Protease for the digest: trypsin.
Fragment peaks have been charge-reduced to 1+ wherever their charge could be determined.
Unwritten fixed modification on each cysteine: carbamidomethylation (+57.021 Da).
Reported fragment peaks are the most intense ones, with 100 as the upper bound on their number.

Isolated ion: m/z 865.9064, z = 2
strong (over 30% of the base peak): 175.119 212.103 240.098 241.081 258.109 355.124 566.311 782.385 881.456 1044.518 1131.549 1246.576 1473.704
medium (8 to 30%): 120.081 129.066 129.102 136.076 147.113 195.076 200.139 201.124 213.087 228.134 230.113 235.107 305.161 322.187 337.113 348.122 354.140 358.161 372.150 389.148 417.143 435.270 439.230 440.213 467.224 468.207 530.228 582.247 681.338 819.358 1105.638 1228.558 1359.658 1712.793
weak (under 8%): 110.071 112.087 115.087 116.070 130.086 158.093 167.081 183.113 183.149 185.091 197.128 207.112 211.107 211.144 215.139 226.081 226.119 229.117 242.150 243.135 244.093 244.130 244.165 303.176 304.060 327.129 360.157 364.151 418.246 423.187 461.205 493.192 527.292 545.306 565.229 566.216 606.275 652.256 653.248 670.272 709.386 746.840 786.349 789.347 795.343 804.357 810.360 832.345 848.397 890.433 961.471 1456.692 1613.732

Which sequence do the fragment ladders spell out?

The precursor m/z of 865.9064 at charge 2+ translates to a neutral mass of 1729.798 Da.

Beginning at water plus a proton (19.018), read the y ions from the C-terminus:
y1 175.119: +156.101 = R
y2 322.187: +147.068 = F
y3 435.270: +113.083 = L/I
y4 566.311: +131.041 = M
y5 681.338: +115.027 = D
y6 782.385: +101.047 = T
y7 881.456: +99.071 = V
y8 1044.518: +163.062 = Y
y9 1131.549: +87.031 = S
y10 1246.576: +115.027 = D
y11 1359.658: +113.082 = L/I
y12 1473.704: +114.046 = N
Last y -> MH+ (whole peptide): 257.10 = a gap that could be A + W, or C(+57.02) + P, or E + Q

b ladder, read from the N-terminal end, beginning with a proton (1.007):
b2 258.109: +257.102 = a gap that could be A + W, or C(+57.02) + P, or E + Q
b3 372.150: +114.041 = N

Combined: <257.102>NLDSYVTDMLFR. These steps give only the mass of each gap. Each L may be isoleucine.

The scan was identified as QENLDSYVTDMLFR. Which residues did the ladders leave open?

QE accounts for the 257.102 gap (calc. 257.101).
Whole peptide: calculated 1729.798 Da, measured 1729.798.

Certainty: 0.99
Labelled peaks:
* 355.124 = b3-NH3
* 1131.549 = y9
* 1246.576 = y10
* 566.311 = y4
* 881.456 = y7
* 782.385 = y6
* 175.119 = y1
* 1044.518 = y8
* 1473.704 = y12
* 241.081 = b2-NH3
* 240.098 = b2-H2O
* 258.109 = b2
* 120.081 = imm. F
* 230.113 = a2
* 354.140 = b3-H2O
* 582.247 = b5-H2O
* 1359.658 = y11
* 372.150 = b3
* 136.076 = imm. Y
* 468.207 = b4-NH3
* 681.338 = y5
* 322.187 = y2
* 228.134 = int. NL
* 305.161 = y2-NH3
* 200.139 = int. NL-CO
* 467.224 = b4-H2O
* 1228.558 = y10-H2O
* 201.124 = int. VT
* 435.270 = y3
* 348.122 = int. TDM
* 158.093 = y1-NH3
* 229.117 = int. LD
* 244.093 = int. EN
* 360.157 = int. DML
* 461.205 = int. TDML
* 226.081 = int. EN-H2O
* 183.113 = int. VT-H2O
* 670.272 = b6-NH3
* 112.087 = imm. R-NH3
* 832.345 = b7-H2O
* 418.246 = y3-NH3